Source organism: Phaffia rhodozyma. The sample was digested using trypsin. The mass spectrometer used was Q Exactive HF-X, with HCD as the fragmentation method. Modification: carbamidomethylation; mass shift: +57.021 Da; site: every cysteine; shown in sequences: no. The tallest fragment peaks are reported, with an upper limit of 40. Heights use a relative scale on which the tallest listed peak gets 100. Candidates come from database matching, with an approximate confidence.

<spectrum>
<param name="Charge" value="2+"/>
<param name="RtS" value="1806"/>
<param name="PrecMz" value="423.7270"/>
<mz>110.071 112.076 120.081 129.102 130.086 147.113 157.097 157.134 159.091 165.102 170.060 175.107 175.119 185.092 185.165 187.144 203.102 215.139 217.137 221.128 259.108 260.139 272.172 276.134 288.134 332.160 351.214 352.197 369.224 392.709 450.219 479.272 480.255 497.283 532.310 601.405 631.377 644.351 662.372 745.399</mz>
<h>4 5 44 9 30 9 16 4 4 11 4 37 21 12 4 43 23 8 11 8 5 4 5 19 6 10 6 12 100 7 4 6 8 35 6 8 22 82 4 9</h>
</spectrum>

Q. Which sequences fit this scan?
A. TTFQPPR
How sure: very high, 99%
Also possible: none close

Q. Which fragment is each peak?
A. 175.119 -> y1, 272.172 -> y2, 369.224 -> y3, 497.283 -> y4, 644.351 -> y5, 745.399 -> y6, 203.102 -> b2, 351.214 -> y3-H2O, 352.197 -> y3-NH3, 479.272 -> y4-H2O, 480.255 -> y4-NH3, 185.092 -> b2-H2O, 332.160 -> b3-H2O, 175.107 -> a2, 276.134 -> internal FQ, 120.081 -> imm F

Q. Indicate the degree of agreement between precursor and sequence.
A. The computed m/z is 423.7271; the error is therefore -0.1 ppm.

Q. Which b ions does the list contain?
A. b2.